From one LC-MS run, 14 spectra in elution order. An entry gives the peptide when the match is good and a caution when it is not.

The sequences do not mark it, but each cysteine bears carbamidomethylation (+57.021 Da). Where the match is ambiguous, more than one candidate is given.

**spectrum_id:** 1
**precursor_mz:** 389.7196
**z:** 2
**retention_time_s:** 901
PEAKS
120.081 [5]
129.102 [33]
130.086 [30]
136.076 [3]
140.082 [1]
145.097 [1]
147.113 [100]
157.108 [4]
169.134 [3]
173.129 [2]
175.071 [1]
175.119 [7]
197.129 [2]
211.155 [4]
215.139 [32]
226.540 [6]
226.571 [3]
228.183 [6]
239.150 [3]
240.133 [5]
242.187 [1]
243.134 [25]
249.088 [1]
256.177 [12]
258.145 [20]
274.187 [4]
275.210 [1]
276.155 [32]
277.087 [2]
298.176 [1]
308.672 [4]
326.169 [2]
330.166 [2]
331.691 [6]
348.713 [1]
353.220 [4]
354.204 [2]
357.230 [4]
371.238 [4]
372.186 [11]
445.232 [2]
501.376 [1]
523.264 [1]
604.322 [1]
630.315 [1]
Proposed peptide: no reliable match

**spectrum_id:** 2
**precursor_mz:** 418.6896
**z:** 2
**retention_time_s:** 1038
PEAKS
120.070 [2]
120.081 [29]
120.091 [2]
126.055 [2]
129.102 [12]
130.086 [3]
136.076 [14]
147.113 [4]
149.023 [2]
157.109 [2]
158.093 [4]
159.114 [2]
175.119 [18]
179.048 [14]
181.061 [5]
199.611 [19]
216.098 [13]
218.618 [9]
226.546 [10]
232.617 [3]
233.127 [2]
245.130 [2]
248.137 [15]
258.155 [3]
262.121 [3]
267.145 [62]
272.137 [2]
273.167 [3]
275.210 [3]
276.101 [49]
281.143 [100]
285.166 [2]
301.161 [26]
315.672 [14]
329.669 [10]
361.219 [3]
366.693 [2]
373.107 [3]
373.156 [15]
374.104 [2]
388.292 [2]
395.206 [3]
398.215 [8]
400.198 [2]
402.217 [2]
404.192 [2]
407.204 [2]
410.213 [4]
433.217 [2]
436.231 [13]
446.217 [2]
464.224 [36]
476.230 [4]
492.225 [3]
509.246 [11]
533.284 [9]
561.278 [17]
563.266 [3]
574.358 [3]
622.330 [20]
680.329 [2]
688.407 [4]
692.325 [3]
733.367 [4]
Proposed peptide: none found

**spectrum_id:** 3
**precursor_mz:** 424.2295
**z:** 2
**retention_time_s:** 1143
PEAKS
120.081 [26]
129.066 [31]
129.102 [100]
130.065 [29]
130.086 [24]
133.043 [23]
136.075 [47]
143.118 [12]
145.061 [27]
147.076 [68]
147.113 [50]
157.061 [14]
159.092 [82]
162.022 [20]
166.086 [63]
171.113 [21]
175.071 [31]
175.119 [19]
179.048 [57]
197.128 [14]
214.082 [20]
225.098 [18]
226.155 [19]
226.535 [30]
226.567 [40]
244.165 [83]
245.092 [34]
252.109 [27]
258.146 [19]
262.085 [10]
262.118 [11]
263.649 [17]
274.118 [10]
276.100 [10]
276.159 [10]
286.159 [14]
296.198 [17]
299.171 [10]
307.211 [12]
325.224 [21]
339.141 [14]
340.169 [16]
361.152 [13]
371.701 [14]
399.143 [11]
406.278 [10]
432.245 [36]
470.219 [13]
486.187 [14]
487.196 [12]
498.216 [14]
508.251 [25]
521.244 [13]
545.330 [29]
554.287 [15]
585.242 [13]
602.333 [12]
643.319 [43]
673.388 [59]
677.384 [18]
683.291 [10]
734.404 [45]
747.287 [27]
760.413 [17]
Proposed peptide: unassigned

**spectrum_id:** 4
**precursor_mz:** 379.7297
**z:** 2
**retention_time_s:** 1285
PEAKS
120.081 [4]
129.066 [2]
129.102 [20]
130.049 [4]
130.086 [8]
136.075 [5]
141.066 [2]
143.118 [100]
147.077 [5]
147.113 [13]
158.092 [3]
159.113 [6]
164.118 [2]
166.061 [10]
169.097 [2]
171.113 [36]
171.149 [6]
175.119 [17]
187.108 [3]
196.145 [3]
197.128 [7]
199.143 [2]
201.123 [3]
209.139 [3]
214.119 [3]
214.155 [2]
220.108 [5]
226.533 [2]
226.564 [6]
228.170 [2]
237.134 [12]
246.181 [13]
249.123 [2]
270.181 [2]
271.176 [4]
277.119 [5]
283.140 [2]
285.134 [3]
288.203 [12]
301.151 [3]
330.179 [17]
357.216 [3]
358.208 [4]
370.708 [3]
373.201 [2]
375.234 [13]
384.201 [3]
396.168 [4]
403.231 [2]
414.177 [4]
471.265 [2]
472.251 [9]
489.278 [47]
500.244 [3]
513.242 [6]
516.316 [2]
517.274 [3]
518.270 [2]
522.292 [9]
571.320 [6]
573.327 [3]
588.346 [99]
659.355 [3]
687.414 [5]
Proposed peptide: AVVNSIR
Probability: 99%
Protein's organism: Fervidobacterium pennivorans
Matched peaks: a2 = 143.118, y5 = 588.346, y4 = 489.278, b2 = 171.113, y1 = 175.119, y3 = 375.234, y2 = 288.203, y4-NH3 = 472.251, int VV-CO = 171.149, y5-NH3 = 571.320, y6 = 687.414, y2-NH3 = 271.176, y3-NH3 = 358.208, int VNS = 301.151, int VN = 214.119, y1-NH3 = 158.092, int SI = 201.123, int VNS-H2O = 283.140, b3 = 270.181, int VV = 199.143, y4-H2O = 471.265

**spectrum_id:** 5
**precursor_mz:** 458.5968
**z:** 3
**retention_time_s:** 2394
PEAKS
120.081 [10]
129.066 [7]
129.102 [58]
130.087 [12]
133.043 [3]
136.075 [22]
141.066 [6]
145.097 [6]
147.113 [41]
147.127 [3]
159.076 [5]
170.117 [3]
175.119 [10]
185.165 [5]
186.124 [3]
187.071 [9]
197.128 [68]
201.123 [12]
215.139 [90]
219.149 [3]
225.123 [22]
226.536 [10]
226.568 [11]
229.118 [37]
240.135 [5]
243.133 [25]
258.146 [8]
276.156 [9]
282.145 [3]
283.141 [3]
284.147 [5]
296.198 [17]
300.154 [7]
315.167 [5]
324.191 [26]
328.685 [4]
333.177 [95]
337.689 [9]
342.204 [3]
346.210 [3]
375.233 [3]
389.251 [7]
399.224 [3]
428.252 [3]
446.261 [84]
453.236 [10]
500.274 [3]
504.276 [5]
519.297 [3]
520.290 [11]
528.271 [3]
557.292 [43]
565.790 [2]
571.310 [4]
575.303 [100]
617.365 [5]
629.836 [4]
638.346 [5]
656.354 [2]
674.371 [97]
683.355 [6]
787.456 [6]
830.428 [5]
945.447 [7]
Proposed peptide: TANKTQILESLR
Probability: 90%
Protein's organism: Fervidobacterium pennivorans
Matched peaks: y1 = 175.119, a2 = 145.097, y4 = 504.276, y5 = 617.365, y3 = 375.233, b9^2 = 500.274
Probably co-isolated: LKGKDFYMTLR/3 at m/z 457.92, with y3 = 389.251, y4 = 520.290, y5 = 683.355, y7 = 945.447

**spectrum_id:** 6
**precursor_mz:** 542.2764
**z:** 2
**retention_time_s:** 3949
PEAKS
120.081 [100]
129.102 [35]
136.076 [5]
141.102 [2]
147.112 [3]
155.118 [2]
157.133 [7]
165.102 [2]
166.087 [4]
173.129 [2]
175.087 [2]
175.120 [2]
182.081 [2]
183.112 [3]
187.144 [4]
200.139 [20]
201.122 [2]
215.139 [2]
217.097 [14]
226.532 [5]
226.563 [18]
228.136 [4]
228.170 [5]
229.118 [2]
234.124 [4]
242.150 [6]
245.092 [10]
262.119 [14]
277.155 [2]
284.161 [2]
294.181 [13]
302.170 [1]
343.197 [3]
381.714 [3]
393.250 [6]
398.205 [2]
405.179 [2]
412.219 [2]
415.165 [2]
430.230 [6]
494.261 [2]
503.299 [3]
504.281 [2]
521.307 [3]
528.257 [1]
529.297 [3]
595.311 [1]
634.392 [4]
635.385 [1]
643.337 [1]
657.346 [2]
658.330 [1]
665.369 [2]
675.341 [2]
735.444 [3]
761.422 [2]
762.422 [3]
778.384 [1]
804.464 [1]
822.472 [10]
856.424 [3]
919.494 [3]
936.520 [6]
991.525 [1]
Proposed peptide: unknown

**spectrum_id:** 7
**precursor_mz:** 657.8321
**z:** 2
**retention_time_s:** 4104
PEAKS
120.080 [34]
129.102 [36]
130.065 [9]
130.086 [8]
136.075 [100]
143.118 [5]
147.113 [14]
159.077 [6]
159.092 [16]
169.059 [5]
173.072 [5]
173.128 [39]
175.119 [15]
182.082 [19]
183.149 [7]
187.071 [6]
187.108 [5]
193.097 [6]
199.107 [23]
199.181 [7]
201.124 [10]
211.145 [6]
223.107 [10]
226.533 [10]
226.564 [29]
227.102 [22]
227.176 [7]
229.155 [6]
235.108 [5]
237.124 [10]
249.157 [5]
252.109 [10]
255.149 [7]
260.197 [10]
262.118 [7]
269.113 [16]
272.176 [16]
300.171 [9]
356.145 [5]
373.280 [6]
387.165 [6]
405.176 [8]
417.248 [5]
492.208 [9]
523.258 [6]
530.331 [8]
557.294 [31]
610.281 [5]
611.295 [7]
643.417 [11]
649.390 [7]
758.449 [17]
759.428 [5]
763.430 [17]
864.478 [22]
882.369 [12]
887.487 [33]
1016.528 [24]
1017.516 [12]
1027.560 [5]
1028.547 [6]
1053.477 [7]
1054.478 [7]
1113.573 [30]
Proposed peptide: EGTYTNFEILK
Probability: 99%
Protein's organism: Fervidobacterium pennivorans
Matched peaks: Imm-Y = 136.075, y1-H2O = 129.102, Imm-F = 120.080, y7 = 864.478, y6 = 763.430, y1 = 147.113, y2 = 260.197, int TNFE = 492.208, y1-NH3 = 130.086, y5 = 649.390, b2 = 187.071, y3 = 373.280, a2 = 159.077, b2-H2O = 169.059

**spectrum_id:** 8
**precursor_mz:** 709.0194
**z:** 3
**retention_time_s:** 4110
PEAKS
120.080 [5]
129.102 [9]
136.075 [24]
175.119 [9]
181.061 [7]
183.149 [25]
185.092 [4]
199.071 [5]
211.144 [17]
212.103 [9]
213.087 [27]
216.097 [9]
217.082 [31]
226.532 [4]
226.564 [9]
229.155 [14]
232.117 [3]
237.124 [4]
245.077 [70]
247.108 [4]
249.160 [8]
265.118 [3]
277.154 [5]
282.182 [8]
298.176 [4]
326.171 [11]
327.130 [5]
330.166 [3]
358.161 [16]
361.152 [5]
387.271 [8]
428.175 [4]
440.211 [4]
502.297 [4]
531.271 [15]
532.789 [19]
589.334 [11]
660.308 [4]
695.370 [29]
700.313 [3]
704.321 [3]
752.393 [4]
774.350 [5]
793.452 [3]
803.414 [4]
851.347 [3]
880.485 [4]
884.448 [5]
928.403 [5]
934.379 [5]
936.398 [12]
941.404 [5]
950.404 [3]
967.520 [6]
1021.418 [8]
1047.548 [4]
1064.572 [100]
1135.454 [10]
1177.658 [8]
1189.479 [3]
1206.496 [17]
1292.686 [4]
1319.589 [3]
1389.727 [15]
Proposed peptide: unidentified

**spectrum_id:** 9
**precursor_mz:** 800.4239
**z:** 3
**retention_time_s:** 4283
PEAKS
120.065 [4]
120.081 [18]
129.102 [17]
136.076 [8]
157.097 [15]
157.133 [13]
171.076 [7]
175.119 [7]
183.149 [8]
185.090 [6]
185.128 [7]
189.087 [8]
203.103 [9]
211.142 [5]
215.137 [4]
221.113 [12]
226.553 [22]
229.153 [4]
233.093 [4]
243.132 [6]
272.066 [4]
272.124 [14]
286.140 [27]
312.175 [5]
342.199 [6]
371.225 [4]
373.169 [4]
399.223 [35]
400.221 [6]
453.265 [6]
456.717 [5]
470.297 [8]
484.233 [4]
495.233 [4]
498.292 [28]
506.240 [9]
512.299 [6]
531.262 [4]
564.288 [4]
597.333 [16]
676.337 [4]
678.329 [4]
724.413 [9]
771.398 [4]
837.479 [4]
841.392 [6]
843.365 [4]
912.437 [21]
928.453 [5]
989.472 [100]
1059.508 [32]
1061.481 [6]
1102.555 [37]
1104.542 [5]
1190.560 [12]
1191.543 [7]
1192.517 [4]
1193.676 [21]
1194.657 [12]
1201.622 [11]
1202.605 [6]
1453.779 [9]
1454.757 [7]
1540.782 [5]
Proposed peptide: AITNSSATISPYPGTTIGLIEHR
Probability: 90%
Protein's organism: Fervidobacterium pennivorans
Matched peaks: y11 = 1193.676, y11^2 = 597.333, a2 = 157.133, y3^2 = 221.113, y6 = 724.413, y13 = 1453.779, Imm-Y = 136.076, y1 = 175.119, b2 = 185.128, b4 = 400.221, b22-NH3^2 = 1104.542, y14 = 1540.782, y2 = 312.175, y7 = 837.479
Probably co-isolated: GVELVIPTDAVCAQK/2 at m/z 800.42, with b2 = 157.097, b3 = 286.140, b4 = 399.223, b5 = 498.292, y4 = 506.240, y9 = 989.472, y10 = 1102.555, y11 = 1201.622

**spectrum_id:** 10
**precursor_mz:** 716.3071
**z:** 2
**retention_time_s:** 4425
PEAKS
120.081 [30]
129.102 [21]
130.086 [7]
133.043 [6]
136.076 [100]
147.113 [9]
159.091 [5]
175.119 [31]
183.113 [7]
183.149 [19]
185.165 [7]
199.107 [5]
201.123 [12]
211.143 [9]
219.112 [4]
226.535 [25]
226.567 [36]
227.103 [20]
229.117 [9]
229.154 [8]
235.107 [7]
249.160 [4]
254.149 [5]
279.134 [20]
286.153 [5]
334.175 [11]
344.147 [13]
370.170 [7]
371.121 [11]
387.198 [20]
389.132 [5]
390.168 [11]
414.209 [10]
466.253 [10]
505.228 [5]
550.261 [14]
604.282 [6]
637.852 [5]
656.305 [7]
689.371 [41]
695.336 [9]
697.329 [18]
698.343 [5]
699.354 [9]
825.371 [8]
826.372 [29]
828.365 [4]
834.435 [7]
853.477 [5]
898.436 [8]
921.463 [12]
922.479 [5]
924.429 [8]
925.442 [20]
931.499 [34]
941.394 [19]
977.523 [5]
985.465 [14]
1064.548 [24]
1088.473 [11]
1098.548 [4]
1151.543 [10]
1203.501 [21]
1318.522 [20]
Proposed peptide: IDDFDEFYPDR
Probability: 99%
Protein's organism: Fervidobacterium pennivorans
Matched peaks: Imm-Y = 136.076, y1 = 175.119, Imm-F = 120.081, y6 = 826.372, y9 = 1203.501, y10 = 1318.522, y3 = 387.198, y7 = 941.394, y5 = 697.329, y4 = 550.261, b3 = 344.147, a2 = 201.123, y8 = 1088.473, b2 = 229.117, y3-NH3 = 370.170
Probably co-isolated: LGYLSEIAQM[+15.9949]YK/2 at m/z 716.36, with y1 = 147.113, b3 = 334.175, y5 = 656.305, y7 = 898.436, y8 = 985.465, y9 = 1098.548

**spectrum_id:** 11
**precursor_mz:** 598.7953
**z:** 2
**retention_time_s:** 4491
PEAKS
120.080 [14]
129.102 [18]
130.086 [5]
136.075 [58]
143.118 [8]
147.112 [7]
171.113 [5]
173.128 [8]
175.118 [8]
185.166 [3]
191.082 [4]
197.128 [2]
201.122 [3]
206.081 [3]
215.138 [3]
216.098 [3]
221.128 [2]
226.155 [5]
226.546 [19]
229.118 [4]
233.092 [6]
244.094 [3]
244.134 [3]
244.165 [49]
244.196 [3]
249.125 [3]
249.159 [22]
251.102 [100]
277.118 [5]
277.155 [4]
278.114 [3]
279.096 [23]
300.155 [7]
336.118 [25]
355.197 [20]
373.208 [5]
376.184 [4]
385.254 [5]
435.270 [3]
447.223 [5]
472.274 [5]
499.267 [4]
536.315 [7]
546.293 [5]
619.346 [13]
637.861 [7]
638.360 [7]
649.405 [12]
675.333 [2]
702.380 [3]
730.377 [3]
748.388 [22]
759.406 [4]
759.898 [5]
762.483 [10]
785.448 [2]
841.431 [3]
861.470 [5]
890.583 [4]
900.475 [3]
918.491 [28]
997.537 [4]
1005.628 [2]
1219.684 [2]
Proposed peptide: DYGLEFVEPK
Probability: 99%
Protein's organism: Fervidobacterium pennivorans
Matched peaks: a2 = 251.102, Imm-Y = 136.075, y2 = 244.165, y8 = 918.491, b3 = 336.118, b2 = 279.096, y6 = 748.388, y3-H2O = 355.197, y1-H2O = 129.102, Imm-F = 120.080, y5 = 619.346, int GL-CO = 143.118, y1 = 147.112, int GLE = 300.155, y1-NH3 = 130.086, y3 = 373.208, y2-H2O = 226.155, int EF = 277.118, int GL = 171.113, int GLEF = 447.223, y4 = 472.274, y7 = 861.470, int EFV = 376.184, int VE = 229.118, y6-H2O = 730.377, int VE-CO = 201.122, y8-H2O = 900.475

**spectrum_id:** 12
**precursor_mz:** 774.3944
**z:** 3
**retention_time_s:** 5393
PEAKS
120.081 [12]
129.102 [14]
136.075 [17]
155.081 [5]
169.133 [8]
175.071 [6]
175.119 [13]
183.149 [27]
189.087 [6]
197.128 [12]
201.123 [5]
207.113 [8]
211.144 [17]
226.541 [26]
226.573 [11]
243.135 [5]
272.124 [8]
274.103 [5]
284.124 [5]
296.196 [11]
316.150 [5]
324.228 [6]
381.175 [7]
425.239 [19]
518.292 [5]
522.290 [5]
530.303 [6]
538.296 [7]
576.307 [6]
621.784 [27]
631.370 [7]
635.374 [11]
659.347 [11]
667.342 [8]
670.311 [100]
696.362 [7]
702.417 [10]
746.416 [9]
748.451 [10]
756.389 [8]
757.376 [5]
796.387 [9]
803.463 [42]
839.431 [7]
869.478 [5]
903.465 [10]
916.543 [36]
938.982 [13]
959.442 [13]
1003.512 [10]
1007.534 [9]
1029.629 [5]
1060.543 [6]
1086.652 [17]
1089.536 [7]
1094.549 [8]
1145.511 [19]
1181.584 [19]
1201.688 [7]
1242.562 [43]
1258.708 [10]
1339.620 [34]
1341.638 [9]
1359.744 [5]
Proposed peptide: YAPVVEPILPPGEYEEYSLR
Probability: 99%
Protein's organism: Fervidobacterium pennivorans
Matched peaks: y11^2 = 670.311, y10 = 1242.562, y11 = 1339.620, y10^2 = 621.784, int PVVE = 425.239, y9 = 1145.511, Imm-Y = 136.075, y1 = 175.119, y7 = 959.442, int PVV = 296.196, b6 = 659.347, int PVVEPI = 635.374, y6 = 796.387, a2 = 207.113, b7 = 756.389, y5 = 667.342, int PPGE = 381.175, y4 = 538.296, y18^3 = 696.362, int PIL = 324.228, b5 = 530.303, int PVVEP = 522.290, b8 = 869.478, int PGE = 284.124
Probably co-isolated: STTGDGLITALETIR/2 at m/z 774.42, with b2 = 189.087, y4 = 518.292, y6 = 702.417, y7 = 803.463, y8 = 916.543, y9 = 1029.629, y10 = 1086.652, y12 = 1258.708, y13 = 1359.744

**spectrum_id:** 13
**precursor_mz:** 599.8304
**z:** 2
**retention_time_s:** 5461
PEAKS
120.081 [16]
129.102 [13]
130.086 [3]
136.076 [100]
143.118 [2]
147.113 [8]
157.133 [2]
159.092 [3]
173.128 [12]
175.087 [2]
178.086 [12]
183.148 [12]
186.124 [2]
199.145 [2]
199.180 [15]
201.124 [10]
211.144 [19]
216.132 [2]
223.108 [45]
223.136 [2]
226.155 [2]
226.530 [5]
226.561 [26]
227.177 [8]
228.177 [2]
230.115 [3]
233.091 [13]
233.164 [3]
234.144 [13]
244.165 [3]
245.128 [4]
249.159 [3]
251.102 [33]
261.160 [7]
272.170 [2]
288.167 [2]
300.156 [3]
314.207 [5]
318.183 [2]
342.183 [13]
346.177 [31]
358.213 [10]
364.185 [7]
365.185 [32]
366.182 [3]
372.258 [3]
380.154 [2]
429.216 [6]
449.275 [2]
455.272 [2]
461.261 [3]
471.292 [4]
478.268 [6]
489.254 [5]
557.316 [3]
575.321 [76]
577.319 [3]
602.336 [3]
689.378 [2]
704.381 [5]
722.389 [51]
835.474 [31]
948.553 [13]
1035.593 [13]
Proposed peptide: YSILFPIMSK
Probability: 99%
Protein's organism: Fervidobacterium pennivorans
Matched peaks: Imm-Y = 136.076, y5 = 575.321, y6 = 722.389, a2 = 223.108, b2 = 251.102, y3 = 365.185, y7 = 835.474, b3-H2O = 346.177, int PI = 211.144, Imm-F = 120.081, int IL-CO = 199.180, b2-H2O = 233.091, y2 = 234.144, int PIM = 342.183, y1-H2O = 129.102, y8 = 948.553, y9 = 1035.593, int PI-CO = 183.148, int SI-CO = 173.128, int LFP = 358.213, int SI = 201.124, int IL = 227.177, y1 = 147.113, b3 = 364.185, int LF = 261.160, int PIMS = 429.216, y4 = 478.268, y6-H2O = 704.381, int SIL = 314.207, int FPIM = 489.254, int ILFP = 471.292, int FP = 245.128, y1-NH3 = 130.086, int LF-CO = 233.164, y5-H2O = 557.316, y5^2 = 288.167, y2-H2O = 216.132

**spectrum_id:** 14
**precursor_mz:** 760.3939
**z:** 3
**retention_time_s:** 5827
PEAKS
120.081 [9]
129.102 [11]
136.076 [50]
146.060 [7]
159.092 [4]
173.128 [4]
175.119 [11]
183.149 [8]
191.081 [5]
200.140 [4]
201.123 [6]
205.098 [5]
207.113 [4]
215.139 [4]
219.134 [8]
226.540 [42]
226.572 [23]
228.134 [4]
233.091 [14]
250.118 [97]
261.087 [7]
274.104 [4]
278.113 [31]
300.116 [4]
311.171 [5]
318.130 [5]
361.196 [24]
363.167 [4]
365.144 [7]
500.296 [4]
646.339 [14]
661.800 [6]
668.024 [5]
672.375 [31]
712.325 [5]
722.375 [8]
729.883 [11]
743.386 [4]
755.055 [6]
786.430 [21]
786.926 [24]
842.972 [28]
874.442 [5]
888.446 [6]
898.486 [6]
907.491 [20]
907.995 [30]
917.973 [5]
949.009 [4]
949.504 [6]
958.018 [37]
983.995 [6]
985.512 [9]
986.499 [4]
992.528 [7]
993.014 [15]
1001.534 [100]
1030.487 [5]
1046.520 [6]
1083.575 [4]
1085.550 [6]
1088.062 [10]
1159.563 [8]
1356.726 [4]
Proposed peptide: NYSTEILDKIVELDREWR
Probability: 99%
Protein's organism: Fervidobacterium pennivorans
Matched peaks: y16^2 = 1001.534, a2 = 250.118, Imm-Y = 136.076, y15^2 = 958.018, y10^2 = 672.375, b2 = 278.113, y14^2+i = 907.995, y13^2 = 842.972, y12^2+i = 786.926, y2 = 361.196, y12^2 = 786.430, y14^2 = 907.491, y16-NH3^2 = 993.014, y4 = 646.339, y11^2 = 729.883, y1 = 175.119, y17^3 = 722.375, y16-H2O^2 = 992.528, b3 = 365.144, b2-NH3 = 261.087, b9-H2O = 1046.520, y15-NH3^2 = 949.504, y14-H2O^2 = 898.486, y8-NH3 = 1085.550, y16^3 = 668.024, y6 = 874.442, int STE = 318.130, Imm-W = 159.092, y15-H2O^2 = 949.009, int STE-H2O = 300.116

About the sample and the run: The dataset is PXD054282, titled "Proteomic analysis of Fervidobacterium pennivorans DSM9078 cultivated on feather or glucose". The sample analysed here came from Fervidobacterium pennivorans DSM 9078. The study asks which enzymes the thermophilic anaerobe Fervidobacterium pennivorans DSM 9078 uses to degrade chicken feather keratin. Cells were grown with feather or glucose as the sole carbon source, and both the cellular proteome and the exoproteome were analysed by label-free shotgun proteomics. Recorded for this sample: strain: DSM 9078; genome: CP003260. Protein cleavage by trypsin. Instrument for these spectra: Orbitrap Exploris 480.